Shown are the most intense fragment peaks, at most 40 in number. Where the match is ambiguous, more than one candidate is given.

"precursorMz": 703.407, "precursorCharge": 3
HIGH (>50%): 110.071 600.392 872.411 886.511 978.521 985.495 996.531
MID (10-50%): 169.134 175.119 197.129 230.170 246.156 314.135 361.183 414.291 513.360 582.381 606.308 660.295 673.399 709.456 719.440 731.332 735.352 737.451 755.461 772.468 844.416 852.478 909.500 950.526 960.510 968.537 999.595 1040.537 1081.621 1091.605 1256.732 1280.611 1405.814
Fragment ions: 175.119: y1; 673.399: y6; 772.468: y7; 886.511: y8; 999.595: y9; 1256.732: y12; 414.291: b2; 513.360: b3; 600.392: b4; 737.451: b5; 852.478: b6; 909.500: b7; 996.531: b8; 582.381: b4-H2O; 719.440: b5-H2O; 978.521: b8-H2O; 1091.605: b9-H2O; 709.456: a5; 968.537: a8; 110.071: imm(H); 230.170: whole tag
Best hit: (tmt)-ALVSHN(deam)GSLINVGSLLQR - 99%
Modifications: a TMT 6/10/11-plex tag on the N-terminus and deamidation on N6
Molecular formula: C89[13C]4H159N26[15N]O28
Calculated mass: 2107.1952 Da
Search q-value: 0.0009
Protein: Cell cycle and apoptosis regulator protein 2 (CCAR2, Q8N163)
Location: 801-818
Protein's organism: Homo sapiens
Measured neutral mass: 2107.199 Da

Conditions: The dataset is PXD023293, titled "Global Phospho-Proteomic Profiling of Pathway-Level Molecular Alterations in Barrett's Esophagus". Sample species: Homo sapiens. Sample conditions: material: esophageal biopsy; multiplexed: Barrett's esophagus, paired adjacent normal and non-Barrett's control biopsies. Digest: trypsin. The experiment used Q Exactive HF-X as its mass spectrometer. These are deconvoluted peaks, so an ion of higher charge, the precursor included, can appear at its 1+ m/z.